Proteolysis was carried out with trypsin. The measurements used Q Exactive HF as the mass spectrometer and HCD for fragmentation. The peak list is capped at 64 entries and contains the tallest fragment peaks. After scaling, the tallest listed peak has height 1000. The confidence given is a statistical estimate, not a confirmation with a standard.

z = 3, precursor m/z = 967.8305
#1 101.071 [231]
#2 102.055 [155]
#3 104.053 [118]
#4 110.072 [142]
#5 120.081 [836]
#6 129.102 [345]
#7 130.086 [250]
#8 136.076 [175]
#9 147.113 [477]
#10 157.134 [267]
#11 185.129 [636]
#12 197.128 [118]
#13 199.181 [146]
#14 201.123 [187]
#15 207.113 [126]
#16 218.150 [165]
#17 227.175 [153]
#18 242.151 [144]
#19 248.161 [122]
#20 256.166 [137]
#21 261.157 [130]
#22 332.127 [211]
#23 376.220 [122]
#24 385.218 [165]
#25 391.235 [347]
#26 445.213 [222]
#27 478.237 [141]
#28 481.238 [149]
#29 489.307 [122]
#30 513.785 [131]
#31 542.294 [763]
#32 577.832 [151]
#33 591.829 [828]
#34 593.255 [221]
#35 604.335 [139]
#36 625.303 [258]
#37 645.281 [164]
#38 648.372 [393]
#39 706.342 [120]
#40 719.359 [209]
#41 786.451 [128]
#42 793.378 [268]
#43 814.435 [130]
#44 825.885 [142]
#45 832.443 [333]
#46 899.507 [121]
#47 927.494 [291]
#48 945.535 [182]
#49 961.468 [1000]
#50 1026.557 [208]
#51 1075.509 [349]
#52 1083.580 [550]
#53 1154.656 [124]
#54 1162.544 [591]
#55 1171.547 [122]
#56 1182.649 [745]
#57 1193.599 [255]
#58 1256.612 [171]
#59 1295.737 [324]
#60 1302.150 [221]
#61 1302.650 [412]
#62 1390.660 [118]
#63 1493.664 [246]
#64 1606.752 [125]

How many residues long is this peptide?
It has 28 residues.

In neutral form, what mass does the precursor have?
In daltons, 2900.470, from (m/z − 1.00728) × 3.

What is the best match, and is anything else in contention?
LGRPSLSSEVGVIICDISNPASLDEMAK - 99%

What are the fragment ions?
imm(E): 102.055
imm(M): 104.053
y1-H2O: 129.102
y1-NH3: 130.086
y1: 147.113
internal II-CO: 199.181
y2-NH3: 201.123
y2: 218.150
internal II: 227.175
internal VGV: 256.166
internal ICD: 332.127
internal IICD: 445.213
y4: 478.237
y9²⁺: 481.238
b10²⁺: 513.785
b11²⁺: 542.294
b12²⁺: 591.829
y5: 593.255
b13²⁺: 648.372
y6: 706.342
y7: 793.378
b9: 927.494
y9: 961.468
b10: 1026.557
y10: 1075.509
b11: 1083.580
a12: 1154.656
y11: 1162.544
b12: 1182.649
b13: 1295.737
y13: 1390.660
y14: 1493.664
y15: 1606.752